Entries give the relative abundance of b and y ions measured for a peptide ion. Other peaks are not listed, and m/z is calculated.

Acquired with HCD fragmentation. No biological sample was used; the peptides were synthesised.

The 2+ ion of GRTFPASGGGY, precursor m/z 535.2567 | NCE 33
182.08	1000 y1
214.13	50 b2
239.10	590 y2
280.15	60 b5^2
296.12	110 y3
315.18	70 b3
315.67	30 b6^2
353.15	70 y4
359.19	30 b7^2
387.70	60 b8^2
416.21	90 b9^2
440.18	90 y5
444.72	30 b10^2
462.25	370 b4
511.21	20 y6
559.30	50 b5
608.27	180 y7
630.34	350 b6
717.37	250 b7
774.39	240 b8
831.41	460 b9
888.43	580 b10

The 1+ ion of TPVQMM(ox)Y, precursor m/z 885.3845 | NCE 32
199.11	370 b2
298.18	440 b3
329.12	390 y2
426.23	1000 b4
460.16	260 y3
557.28	470 b5
588.22	100 y4
704.31	90 b6
784.34	130 y6

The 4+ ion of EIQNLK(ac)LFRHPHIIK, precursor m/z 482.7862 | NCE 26
147.11	210 y1
243.13	80 b2
260.20	90 y2
304.20	230 y5^2
373.28	20 y3
387.57	70 y9^3
444.28	310 y10^3
450.78	50 y7^2
481.97	300 y11^3
510.34	20 y4
519.98	1000 y12^3
524.31	90 y8^2
562.67	420 y13^3
580.86	220 y9^2
592.84	90 b9^2
600.36	50 y14^3
607.39	90 y5
665.91	290 y10^2
722.45	140 y11^2
779.47	90 y12^2
834.97	20 b13^2

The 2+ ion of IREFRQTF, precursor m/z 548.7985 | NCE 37
166.09	850 y1
267.13	350 y2
270.19	220 b2
351.71	710 b5^2
399.24	200 b3
415.74	170 b6^2
466.26	210 b7^2
492.26	200 y7^2
546.30	280 b4
551.29	220 y4
698.36	600 y5
702.40	220 b5
827.40	1000 y6

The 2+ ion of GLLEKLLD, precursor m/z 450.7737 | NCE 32
134.04	560 y1
171.11	660 b2
247.13	200 y2
284.20	200 b3
360.21	60 y3
365.72	150 y6^2
413.24	140 b4
488.31	800 y4
541.33	110 b5
617.35	1000 y5
654.42	470 b6
730.43	830 y6
767.50	60 b7

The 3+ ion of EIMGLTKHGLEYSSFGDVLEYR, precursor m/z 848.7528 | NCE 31
175.12	239 y1
243.13	642 b2
338.18	448 y2
374.17	60 b3
431.20	104 b4
467.22	164 y3
484.26	60 b9^2
544.28	60 b5
580.31	239 y4
605.32	75 b11^2
679.38	597 y5
686.85	104 b12^2
794.40	254 y6
851.43	1000 y7
886.42	164 y15^2
933.44	75 b17^2
950.47	90 y16^2
967.50	194 b9
998.49	522 y8
1000.99	104 y17^2
1080.59	75 b10
1085.53	567 y9
1086.04	284 y19^2
1151.56	418 y20^2
1172.56	731 y10
1209.63	90 b11
1335.62	403 y11
1464.66	134 y12
1634.77	179 y14
1771.83	104 y15

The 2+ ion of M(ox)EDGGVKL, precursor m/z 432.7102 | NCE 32
132.10	440 y1
260.20	1000 y2
277.09	270 b2
359.27	80 y3
392.11	120 b3
416.29	110 y4
449.13	50 b4
473.31	390 y5
506.16	190 b5
588.34	520 y6
605.22	40 b6
717.38	220 y7

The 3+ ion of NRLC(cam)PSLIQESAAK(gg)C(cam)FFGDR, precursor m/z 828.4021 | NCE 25
175.12	260 y1
347.17	470 y3
421.22	140 b7^2
477.76	360 b8^2
494.24	320 y4
522.24	370 y7^2
541.79	360 b9^2
544.27	360 b4
557.76	400 y8^2
593.28	250 y9^2
606.31	640 b10^2
636.79	420 y10^2
641.30	530 y5
649.83	180 b11^2
701.31	160 y11^2
728.35	170 b6
765.34	260 y12^2
801.33	1000 y6
841.43	850 b7
841.94	540 b14^2
954.52	970 b8
1043.47	570 y7
1069.02	270 b17^2
1082.58	340 b9
1114.51	840 y8
1155.04	200 b19^2
1185.55	450 y9
1272.58	510 y10
1298.65	220 b11
1369.69	200 b12
1401.62	300 y11
1440.73	260 b13
1529.68	220 y12

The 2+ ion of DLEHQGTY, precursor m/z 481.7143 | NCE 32
182.08	1000 y1
229.12	130 b2
248.11	20 b4^2
283.13	120 y2
358.16	20 b3
391.18	10 b7^2
468.21	60 y4
495.22	230 b4
605.27	120 y5
623.28	170 b5
680.30	250 b6
734.31	120 y6
781.35	130 b7

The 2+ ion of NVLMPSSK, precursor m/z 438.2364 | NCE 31
147.11	60 y1
214.12	220 b2
234.14	100 y2
321.18	70 y3
327.20	70 b3
418.23	1000 y4
549.27	280 y5
662.35	490 y6
761.42	40 y7

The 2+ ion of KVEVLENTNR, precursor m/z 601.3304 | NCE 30
175.12	80 y1
228.17	100 b2
289.16	20 y2
357.21	80 b3
390.21	30 y3
456.28	80 b4
504.25	130 y4
569.37	40 b5
633.30	250 y5
698.41	30 b6
746.38	460 y6
845.45	350 y7
974.49	1000 y8
1027.54	10 b9
1073.56	440 y9